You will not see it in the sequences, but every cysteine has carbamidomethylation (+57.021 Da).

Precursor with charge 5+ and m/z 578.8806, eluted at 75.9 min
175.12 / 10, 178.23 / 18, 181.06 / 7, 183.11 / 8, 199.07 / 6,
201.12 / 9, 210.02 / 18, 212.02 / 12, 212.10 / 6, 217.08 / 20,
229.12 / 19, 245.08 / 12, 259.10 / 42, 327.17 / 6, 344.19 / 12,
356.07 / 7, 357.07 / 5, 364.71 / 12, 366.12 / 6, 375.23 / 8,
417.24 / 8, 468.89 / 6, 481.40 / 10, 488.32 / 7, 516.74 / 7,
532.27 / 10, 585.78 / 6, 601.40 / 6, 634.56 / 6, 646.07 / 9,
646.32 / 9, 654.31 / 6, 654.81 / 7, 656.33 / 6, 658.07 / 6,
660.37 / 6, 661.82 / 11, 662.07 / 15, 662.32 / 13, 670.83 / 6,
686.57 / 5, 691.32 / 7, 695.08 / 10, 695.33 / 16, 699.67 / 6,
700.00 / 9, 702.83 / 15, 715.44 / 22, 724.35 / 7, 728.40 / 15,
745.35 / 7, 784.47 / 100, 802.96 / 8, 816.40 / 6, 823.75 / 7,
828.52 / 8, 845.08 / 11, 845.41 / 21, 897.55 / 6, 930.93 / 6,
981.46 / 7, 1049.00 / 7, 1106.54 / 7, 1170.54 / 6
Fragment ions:
ion	m/z
y21³⁺ 13C	845.41
b2	229.12
b18³⁺	695.33
y11²⁺	702.83
y21³⁺	845.08
y1	175.12
y4	532.27
a2	201.12
y17³⁺ 13C	700.00
y3	417.24
y17²⁺	1049.00
y18³⁺	745.35
y9-CH4SO	1106.54
y10²⁺ 13C	654.81
y15²⁺	930.93
y10²⁺	654.31
y5	660.37
y9	1170.54
y9²⁺	585.78
y11-CH4SO²⁺	670.83
y11³⁺	468.89
y17³⁺	699.67
Hits:
1. IDESVLHHVDVQNPHSFEM[+15.9949]KDLER [99%]
Calculated monoisotopic mass: 2889.3716 Da
Error: -1.7 ppm
Explained intensity: 28%
Bond coverage: 13 of 23
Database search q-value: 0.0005
Order taken from the database: I1-D2, S4-L6, H8-V9, D10-N13, S16-E18, L22-E23

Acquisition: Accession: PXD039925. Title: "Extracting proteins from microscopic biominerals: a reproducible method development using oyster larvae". Source organism: Magallana hongkongensis. Conditions of this sample: material: larval shell; time: larva. The digest was prepared with trypsin. Mass spectrometer Orbitrap Fusion Lumos, fragmentation HCD.